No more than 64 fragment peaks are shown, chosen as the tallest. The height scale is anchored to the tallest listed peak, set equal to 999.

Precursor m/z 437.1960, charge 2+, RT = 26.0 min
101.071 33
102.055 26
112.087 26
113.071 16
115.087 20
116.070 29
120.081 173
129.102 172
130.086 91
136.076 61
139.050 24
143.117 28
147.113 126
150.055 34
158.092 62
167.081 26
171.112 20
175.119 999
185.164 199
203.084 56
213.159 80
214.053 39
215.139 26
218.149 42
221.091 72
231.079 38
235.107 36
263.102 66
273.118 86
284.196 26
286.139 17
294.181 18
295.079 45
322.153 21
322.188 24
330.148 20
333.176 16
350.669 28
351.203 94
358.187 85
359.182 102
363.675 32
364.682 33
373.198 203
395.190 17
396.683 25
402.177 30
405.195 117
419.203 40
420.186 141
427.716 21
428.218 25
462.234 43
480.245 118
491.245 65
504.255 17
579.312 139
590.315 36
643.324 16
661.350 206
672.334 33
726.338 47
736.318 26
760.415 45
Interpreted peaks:
mz,ion
147.113,y1 +K
294.181,y2 +F
351.203,y3 +G
480.245,y4 +E
579.312,y5 +V
363.675,y6^2 +M[+15.9949]
295.079,b2 +M[+15.9949]M[+15.9949]
129.102,y1-H2O
130.086,y1-NH3
462.234,y4-H2O
231.079,b2-CH4SO
330.148,b3-CH4SO
405.195,prec-CH4SO^2
102.055,imm E
120.081,imm F
Top hit: M[+15.9949]M[+15.9949]VEGFK - 99%
Elemental formula: C37H60N8O12S2
Bonds covered: 6 of 6
Source protein: glycerate dehydrogenase (AXG93_3384s1960, A0A176WGK2)
Looks chimeric with: IVAVGTDAK (2+), giving b2 213.159, y2 218.149, b3 284.196, y3 333.176, y5 491.245, y6 590.315, y7 661.350, y8 760.415

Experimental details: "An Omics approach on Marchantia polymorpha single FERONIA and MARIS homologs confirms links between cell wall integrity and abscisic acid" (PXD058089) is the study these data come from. Derived from Marchantia polymorpha. Experimental condition: run type: fraction series; material: thallus with rhizoids; pooled conditions: Tak-1, Tak-2, Mpfer-1, Mpmri-1; extract: strong cation exchange fractionation; fraction: SCX fraction 6. Protease: trypsin. Instrument used: Q Exactive Plus. Fragmentation used: HCD.